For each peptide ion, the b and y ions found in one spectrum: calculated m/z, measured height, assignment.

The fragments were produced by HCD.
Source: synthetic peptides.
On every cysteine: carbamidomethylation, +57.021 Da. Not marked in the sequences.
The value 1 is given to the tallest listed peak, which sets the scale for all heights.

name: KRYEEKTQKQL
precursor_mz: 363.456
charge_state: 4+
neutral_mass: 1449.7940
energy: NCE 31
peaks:
132.102 (0.699)[y1]  353.680 (0.149)[b5^2]  388.255 (0.199)[y3]  397.888 (0.152)[b9^3]  417.727 (0.280)[b6^2]  441.574 (0.198)[y10^3]  468.251 (0.463)[b7^2]  532.280 (0.861)[b8^2]  577.309 (0.266)[b4]  596.328 (0.351)[b9^2]
706.352 (1.000)[b5]  834.447 (0.216)[b6]  935.495 (0.154)[b7]

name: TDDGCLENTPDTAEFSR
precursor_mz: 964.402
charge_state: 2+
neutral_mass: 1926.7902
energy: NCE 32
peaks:
175.119 (0.079)[y1]  217.082 (0.072)[b2]  262.151 (0.097)[y2]  332.109 (0.074)[b3]  389.130 (0.069)[b4]  409.219 (0.189)[y3]  538.262 (0.122)[y4]  549.161 (0.118)[b5]  609.299 (0.101)[y5]  662.245 (0.049)[b6]
710.347 (0.345)[y6]  791.288 (0.043)[b7]  825.374 (0.063)[y7]  922.427 (1.000)[y8]  1006.378 (0.046)[b9]  1023.474 (0.284)[y9]  1137.517 (0.454)[y10]  1266.560 (0.407)[y11]  1379.644 (0.219)[y12]  1539.674 (0.022)[y13]
1596.696 (0.018)[y14]  1711.723 (0.008)[y15]

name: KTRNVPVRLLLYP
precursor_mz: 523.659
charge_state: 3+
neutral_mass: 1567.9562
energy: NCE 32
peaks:
116.071 (0.884)[y1]  250.651 (0.002)[b4^2]  279.134 (0.109)[y2]  300.185 (0.005)[b5^2]  386.251 (0.009)[b3]  476.296 (0.030)[b8^2]  500.294 (0.005)[b4]  532.838 (0.018)[b9^2]  589.380 (0.224)[b10^2]  599.362 (0.008)[b5]
645.922 (1.000)[b11^2]  720.938 (0.007)[y12^2]  727.454 (0.892)[b12^2]  970.608 (0.004)[y8]

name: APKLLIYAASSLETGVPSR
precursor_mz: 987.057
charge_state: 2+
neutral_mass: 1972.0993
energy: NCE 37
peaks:
169.097 (0.205)[b2]  175.119 (0.248)[y1]  262.151 (0.035)[y2]  297.192 (0.336)[b3]  359.204 (0.373)[y3]  410.276 (0.775)[b4]  458.272 (0.032)[y4]  515.294 (0.112)[y5]  523.360 (0.436)[b5]  616.341 (0.315)[y6]
636.444 (0.205)[b6]  745.384 (0.082)[y7]  799.508 (0.067)[b7]  858.468 (0.070)[y8]  870.545 (0.050)[b8]  945.500 (0.116)[y9]  1032.532 (0.284)[y10]  1103.569 (0.431)[y11]  1174.606 (0.589)[y12]  1337.670 (1.000)[y13]
1450.754 (0.607)[y14]  1563.838 (0.361)[y15]  1676.922 (0.154)[y16]  1805.017 (0.038)[y17]

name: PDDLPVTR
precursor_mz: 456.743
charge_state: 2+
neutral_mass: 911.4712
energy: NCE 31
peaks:
175.119 (0.059)[y1]  213.087 (0.183)[b2]  236.648 (0.016)[y4^2]  276.167 (0.024)[y2]  293.190 (0.002)[y5^2]  328.114 (0.643)[b3]  375.235 (0.035)[y3]  441.198 (0.112)[b4]  472.288 (1.000)[y4]  538.251 (0.011)[b5]
585.372 (0.282)[y5]  637.319 (0.005)[b6]  700.399 (0.341)[y6]  738.367 (0.002)[b7]  815.426 (0.484)[y7]

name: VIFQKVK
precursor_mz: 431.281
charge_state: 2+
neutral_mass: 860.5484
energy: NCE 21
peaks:
147.113 (0.043)[y1]  213.160 (0.314)[b2]  246.181 (0.017)[y2]  325.205 (0.108)[y5^2]  360.228 (0.015)[b3]  374.276 (0.027)[y3]  381.747 (0.124)[y6^2]  488.287 (0.008)[b4]  502.335 (0.065)[y4]  616.382 (0.015)[b5]
649.403 (1.000)[y5]  715.450 (0.034)[b6]  762.487 (0.098)[y6]

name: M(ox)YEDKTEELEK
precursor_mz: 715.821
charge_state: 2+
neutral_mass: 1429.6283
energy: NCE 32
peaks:
147.113 (1.000)[y1]  276.155 (0.709)[y2]  311.106 (0.755)[b2]  389.239 (0.414)[y3]  440.149 (0.482)[b3]  496.251 (0.085)[y8^2]  518.282 (0.300)[y4]  521.705 (0.108)[b8^2]  555.176 (0.268)[b4]  560.772 (0.135)[y9^2]
578.247 (0.039)[b9^2]  642.304 (0.422)[y10^2]  683.271 (0.089)[b5]  748.372 (0.870)[y6]  784.318 (0.122)[b6]  876.467 (0.543)[y7]  913.361 (0.158)[b7]  991.494 (0.864)[y8]  1042.403 (0.339)[b8]  1120.537 (0.947)[y9]
1155.487 (0.198)[b9]  1283.600 (0.210)[y10]  1284.530 (0.240)[b10]

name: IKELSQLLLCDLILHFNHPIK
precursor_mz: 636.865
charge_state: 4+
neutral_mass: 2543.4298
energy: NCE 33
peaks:
147.113 (0.105)[y1]  242.186 (0.084)[b2]  357.250 (0.310)[y3]  406.747 (0.092)[b7^2]  484.313 (0.077)[b4]  502.934 (0.079)[y12^3]  616.369 (0.107)[y10^2]  673.883 (0.220)[y11^2]  699.404 (0.464)[b6]  725.410 (0.072)[y18^3]
753.898 (0.808)[y12^2]  755.420 (0.205)[y6]  810.440 (1.000)[y13^2]  812.488 (0.505)[b7]  866.982 (0.294)[y14^2]  892.479 (0.349)[y7]  925.572 (0.157)[b8]  1005.563 (0.233)[y8]

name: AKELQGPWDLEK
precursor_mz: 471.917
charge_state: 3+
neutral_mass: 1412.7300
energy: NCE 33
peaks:
147.113 (0.352)[y1]  200.139 (0.265)[b2]  221.637 (0.009)[b4^2]  276.155 (0.254)[y2]  285.666 (0.041)[b5^2]  314.177 (0.023)[b6^2]  329.182 (0.272)[b3]  345.676 (0.006)[y5^2]  389.239 (0.406)[y3]  394.203 (0.781)[y6^2]
422.714 (0.097)[y7^2]  442.266 (0.233)[b4]  504.266 (0.882)[y4]  513.256 (0.029)[b9^2]  570.325 (0.041)[b5]  627.346 (0.184)[b6]  671.854 (0.038)[y11^2]  690.346 (1.000)[y5]  724.399 (0.019)[b7]  787.398 (0.441)[y6]
844.420 (0.565)[y7]  910.478 (0.006)[b8]  972.479 (0.009)[y8]  1025.505 (0.025)[b9]  1085.563 (0.008)[y9]  1214.605 (0.008)[y10]

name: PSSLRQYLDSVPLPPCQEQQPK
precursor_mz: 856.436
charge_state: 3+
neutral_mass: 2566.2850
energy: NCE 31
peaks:
147.113 (0.078)[y1]  185.092 (0.025)[b2]  244.166 (0.098)[y2]  416.719 (0.026)[b7^2]  507.737 (0.081)[y8^2]  530.775 (0.088)[b9^2]  556.264 (1.000)[y9^2]  574.291 (0.114)[b10^2]  623.825 (0.044)[b11^2]  661.332 (0.050)[y11^2]
672.351 (0.046)[b12^2]  777.420 (0.018)[b14^2]  832.431 (0.029)[b7]  917.415 (0.024)[y7]  945.515 (0.025)[b8]  1014.467 (0.082)[y8]  1034.512 (0.022)[b18^2]  1060.542 (0.067)[b9]  1111.520 (0.350)[y9]  1147.574 (0.083)[b10]
1148.591 (0.033)[y19^2]  1246.643 (0.173)[b11]  1321.657 (0.131)[y11]  1456.779 (0.086)[b13]

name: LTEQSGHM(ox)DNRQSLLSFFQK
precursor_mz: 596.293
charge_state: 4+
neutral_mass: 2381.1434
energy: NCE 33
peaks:
147.113 (0.538)[y1]  215.139 (0.634)[b2]  275.171 (0.221)[y2]  422.240 (0.250)[y3]  549.303 (0.092)[y9^2]  569.308 (0.142)[y4]  589.626 (0.129)[y14^3]  637.644 (0.104)[y16^3]  656.340 (0.322)[y5]  680.330 (0.201)[y17^3]
684.375 (0.598)[y11^2]  723.344 (0.488)[y18^3]  741.889 (0.121)[y12^2]  757.027 (1.000)[y19^3]  769.424 (0.189)[y6]  807.370 (0.146)[b14^2]  912.446 (0.168)[y15^2]  955.963 (0.375)[y16^2]

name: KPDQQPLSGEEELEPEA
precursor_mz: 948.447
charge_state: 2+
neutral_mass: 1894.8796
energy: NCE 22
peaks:
219.098 (0.023)[y2]  226.155 (0.006)[b2]  316.150 (1.000)[y3]  341.182 (0.004)[b3]  445.193 (0.065)[y4]  469.241 (0.005)[b4]  558.277 (0.010)[y5]  597.299 (0.056)[b5]  605.291 (0.003)[b11^2]  669.812 (0.032)[b12^2]
694.352 (0.002)[b6]  726.354 (0.039)[b13^2]  790.876 (0.140)[b14^2]  807.436 (0.025)[b7]  816.362 (0.005)[y7]  839.402 (0.025)[b15^2]  894.468 (0.020)[b8]  903.923 (0.053)[b16^2]  951.489 (0.005)[b9]  1002.426 (0.006)[y9]
1080.532 (0.016)[b10]  1089.458 (0.009)[y10]  1209.575 (0.015)[b11]  1299.595 (0.018)[y12]  1338.617 (0.027)[b12]  1451.701 (0.068)[b13]  1580.744 (0.381)[b14]

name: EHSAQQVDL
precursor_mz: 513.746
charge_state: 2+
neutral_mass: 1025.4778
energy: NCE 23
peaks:
132.102 (0.245)[y1]  213.093 (0.003)[b4^2]  247.129 (1.000)[y2]  267.109 (0.034)[b2]  277.122 (0.031)[b5^2]  341.151 (0.326)[b6^2]  346.197 (0.108)[y3]  354.141 (0.014)[b3]  390.685 (0.260)[b7^2]  425.178 (0.040)[b4]
448.199 (0.392)[b8^2]  474.256 (0.049)[y4]  553.237 (0.221)[b5]  602.314 (0.006)[y5]  681.295 (0.654)[b6]  760.384 (0.003)[y7]  780.363 (0.799)[b7]  895.390 (0.336)[b8]

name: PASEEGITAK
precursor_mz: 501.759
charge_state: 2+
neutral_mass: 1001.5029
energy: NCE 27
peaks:
147.113 (0.145)[y1]  169.097 (0.509)[b2]  218.150 (0.072)[y2]  256.129 (0.109)[b3]  319.198 (0.112)[y3]  385.172 (0.067)[b4]  417.714 (0.019)[y8^2]  489.303 (0.114)[y5]  514.214 (0.043)[b5]  571.236 (0.035)[b6]
618.346 (0.116)[y6]  684.320 (0.043)[b7]  747.388 (0.112)[y7]  834.420 (1.000)[y8]  856.405 (0.028)[b9]  905.457 (0.598)[y9]